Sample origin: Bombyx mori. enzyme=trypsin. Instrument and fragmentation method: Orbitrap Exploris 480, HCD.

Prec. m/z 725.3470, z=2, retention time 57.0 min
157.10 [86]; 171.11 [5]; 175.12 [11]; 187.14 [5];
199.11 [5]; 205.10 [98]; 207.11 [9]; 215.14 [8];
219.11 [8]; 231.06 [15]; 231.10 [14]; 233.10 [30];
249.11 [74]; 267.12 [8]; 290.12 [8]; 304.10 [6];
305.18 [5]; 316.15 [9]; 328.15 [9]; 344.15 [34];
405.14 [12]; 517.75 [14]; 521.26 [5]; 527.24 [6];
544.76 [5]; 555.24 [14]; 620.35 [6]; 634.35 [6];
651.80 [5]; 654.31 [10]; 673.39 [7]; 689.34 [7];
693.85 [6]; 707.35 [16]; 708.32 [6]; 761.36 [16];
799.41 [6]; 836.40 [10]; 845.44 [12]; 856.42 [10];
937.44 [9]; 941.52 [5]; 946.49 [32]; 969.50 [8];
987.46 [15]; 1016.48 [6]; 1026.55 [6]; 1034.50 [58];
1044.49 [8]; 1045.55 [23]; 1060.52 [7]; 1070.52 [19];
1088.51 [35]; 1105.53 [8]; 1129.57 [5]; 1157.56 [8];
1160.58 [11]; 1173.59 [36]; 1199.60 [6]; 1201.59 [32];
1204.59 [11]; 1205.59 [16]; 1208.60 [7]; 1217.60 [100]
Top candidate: TMGDVTRPETITE, probability 0.99
Modified residues: none | Share of listed intensity explained: 56% | Protein match: Succinyl-CoA:3-ketoacid-coenzyme A transferase (A0A8R2C940) | Protein positions: 504-516 | Order taken from the database: T1-M2, P8-E9, T12-E13
Matched peaks: int. TI-CO 187.14, a2 205.10, int. TI 215.14, y2-H2O 231.10, b2 233.10, y2 249.11, b3 290.12, int. MGD 304.10, int. DVT 316.15, int. PET 328.15, b4 405.14, b10++ 544.76, y6 689.34, b7 761.36, y7 845.44, y8 946.49, b9 987.46, y9 1045.55, a10 1060.52, b10 1088.51, y10 1160.58, a11 1173.59, y11-H2O 1199.60, b11 1201.59, y11 1217.60